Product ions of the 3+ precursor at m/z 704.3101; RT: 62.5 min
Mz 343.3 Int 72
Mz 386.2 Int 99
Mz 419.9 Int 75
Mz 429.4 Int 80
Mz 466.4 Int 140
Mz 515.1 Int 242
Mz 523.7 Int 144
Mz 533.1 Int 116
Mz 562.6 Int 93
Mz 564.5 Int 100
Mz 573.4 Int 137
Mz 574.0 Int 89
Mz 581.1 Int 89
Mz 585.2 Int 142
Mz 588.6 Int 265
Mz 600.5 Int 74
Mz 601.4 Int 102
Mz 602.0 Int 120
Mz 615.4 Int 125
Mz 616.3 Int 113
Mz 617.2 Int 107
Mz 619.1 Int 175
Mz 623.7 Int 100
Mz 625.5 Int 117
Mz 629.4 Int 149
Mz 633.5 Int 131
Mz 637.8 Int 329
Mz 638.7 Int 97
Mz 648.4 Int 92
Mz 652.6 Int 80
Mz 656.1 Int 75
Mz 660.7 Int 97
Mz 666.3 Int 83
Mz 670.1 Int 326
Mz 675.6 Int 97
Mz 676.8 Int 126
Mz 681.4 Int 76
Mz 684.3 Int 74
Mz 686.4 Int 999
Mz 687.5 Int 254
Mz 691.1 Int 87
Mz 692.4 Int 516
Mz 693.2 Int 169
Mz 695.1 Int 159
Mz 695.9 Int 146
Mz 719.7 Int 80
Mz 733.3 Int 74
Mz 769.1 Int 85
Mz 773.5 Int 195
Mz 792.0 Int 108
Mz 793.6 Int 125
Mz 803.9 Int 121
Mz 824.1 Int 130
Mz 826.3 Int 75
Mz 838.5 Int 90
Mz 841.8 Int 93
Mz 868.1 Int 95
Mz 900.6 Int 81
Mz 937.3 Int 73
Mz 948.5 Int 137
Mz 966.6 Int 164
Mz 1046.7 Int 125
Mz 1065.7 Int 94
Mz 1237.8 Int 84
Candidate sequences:
- YGSSLEDDVVGDTSGYYQR 0.90
Molecular formula: C90H131N23O36; Intensity explained: 30%; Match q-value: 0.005; Source protein: Annexin A5 (ANXA5, P08758); Residues: 133-151; Precursor neutral mass: 2109.908 Da; Specificity: one end was not made by the enzyme
Labelled peaks: 686.4 (y(5)), 670.1 (b(13)²⁺), 687.5 (y(5) isotope), 773.5 (y(6)), 629.4 (y(4)), 523.7 (y(9)²⁺), 466.4 (y(3)), 573.4 (y(10)²⁺), 948.5 (b(9)-H2O), 1046.7 (y(9)), 1065.7 (b(10))

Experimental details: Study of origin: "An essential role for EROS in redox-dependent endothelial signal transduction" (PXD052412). The material is from Homo sapiens. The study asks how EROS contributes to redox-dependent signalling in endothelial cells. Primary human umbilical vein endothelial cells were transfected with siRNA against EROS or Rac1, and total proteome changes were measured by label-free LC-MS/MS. Sample conditions: strain: HUVEC; material: cells. Proteins were subjected to digestion with trypsin. MS2 spectra: CID, acquired on LTQ Orbitrap Elite. Low-resolution MS/MS; allow 0.5 m/z on fragment masses.